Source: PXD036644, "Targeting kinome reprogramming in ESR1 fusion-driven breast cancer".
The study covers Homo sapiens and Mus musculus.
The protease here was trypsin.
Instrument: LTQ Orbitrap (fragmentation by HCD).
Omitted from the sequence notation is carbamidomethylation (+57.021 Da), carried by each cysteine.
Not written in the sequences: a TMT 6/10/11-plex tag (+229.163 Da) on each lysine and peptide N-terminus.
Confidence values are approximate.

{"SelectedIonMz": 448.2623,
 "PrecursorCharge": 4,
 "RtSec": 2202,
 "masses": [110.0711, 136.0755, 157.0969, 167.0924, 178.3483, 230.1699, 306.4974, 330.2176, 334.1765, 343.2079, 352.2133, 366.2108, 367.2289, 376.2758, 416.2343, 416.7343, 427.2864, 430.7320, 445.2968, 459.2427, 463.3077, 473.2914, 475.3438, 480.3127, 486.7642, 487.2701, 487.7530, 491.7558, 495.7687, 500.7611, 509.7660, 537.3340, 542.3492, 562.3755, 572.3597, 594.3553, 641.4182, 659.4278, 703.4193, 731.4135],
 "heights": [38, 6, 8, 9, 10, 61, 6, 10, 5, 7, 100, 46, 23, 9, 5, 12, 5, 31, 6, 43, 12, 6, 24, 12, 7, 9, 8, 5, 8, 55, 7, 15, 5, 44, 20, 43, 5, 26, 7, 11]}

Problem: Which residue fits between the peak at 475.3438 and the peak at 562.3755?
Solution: The observed gap, 87.0317, agrees with the residue mass of serine (S), 87.0320.

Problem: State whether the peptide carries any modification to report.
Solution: Modifications to report: none.

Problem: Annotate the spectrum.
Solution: 110.0711 immonium H, 230.1699 intact tag, 306.4974 b7^3, 330.2176 y4^2, 366.2108 b5^2, 367.2289 b1, 427.2864 int(SK-H2O), 430.7320 b6^2, 445.2968 int(SK), 459.2427 b7^2, 475.3438 y2, 480.3127 b2, 500.7611 b8-H2O^2, 509.7660 b8^2, 537.3340 b3, 542.3492 int(PSK), 562.3755 y3, 594.3553 b4, 641.4182 y4-H2O, 659.4278 y4, 703.4193 a5, 731.4135 b5

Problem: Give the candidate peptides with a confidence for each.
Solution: HLGGHEGTIPSKV - near certain

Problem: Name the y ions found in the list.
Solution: y2, y3 and y4.

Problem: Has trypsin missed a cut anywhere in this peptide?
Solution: 1 altogether: after K12.

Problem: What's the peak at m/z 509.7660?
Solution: The signal at m/z 509.7660 is annotated b8^2: the first 8 residues (HLGGHEGT), charge 2+.

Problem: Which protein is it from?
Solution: Acyl-coenzyme A thioesterase 1 (ACOT1, Q86TX2, Homo sapiens), residues 409 to 421; number of other genes with the same peptide: 1.